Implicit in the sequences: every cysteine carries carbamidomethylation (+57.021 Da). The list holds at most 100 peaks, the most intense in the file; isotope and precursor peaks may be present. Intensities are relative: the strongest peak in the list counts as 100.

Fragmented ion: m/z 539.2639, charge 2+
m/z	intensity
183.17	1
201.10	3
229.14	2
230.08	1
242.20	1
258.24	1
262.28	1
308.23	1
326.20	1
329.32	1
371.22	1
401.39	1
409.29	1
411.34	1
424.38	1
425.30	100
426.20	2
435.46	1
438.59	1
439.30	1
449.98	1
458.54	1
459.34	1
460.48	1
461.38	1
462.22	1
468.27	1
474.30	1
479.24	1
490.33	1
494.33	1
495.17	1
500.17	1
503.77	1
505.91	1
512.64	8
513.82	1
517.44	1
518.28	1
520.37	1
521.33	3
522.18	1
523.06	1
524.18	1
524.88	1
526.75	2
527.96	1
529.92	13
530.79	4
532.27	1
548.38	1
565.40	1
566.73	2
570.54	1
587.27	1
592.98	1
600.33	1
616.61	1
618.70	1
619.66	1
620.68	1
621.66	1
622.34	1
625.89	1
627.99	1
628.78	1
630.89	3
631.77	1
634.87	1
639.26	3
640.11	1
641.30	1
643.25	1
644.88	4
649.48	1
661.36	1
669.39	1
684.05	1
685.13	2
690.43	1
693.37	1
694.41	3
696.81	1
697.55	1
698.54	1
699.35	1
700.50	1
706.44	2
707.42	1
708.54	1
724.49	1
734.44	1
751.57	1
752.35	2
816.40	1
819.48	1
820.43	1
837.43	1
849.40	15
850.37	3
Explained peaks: 425.30 y7^2+, 849.40 y7, 529.92 precursor-H2O^2+, 201.10 a2, 639.26 y5, 850.37 y7 isotope, 229.14 b2, 640.11 y5 isotope
Interpretation: DLPIDDFSR
P(correct): 99%
Modifications: none | Monoisotopic mass: 1076.5138 Da | Cleavages seen: 2 of 8 | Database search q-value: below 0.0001 | Measured neutral mass: 1076.513 Da

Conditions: The biological material was derived from Magallana gigas. Experimental condition: material: gill mitochondria; extract: phosphoprotein-enriched mitochondrial proteins. Digestion: trypsin. Fragment m/z values are accurate only to about 0.5.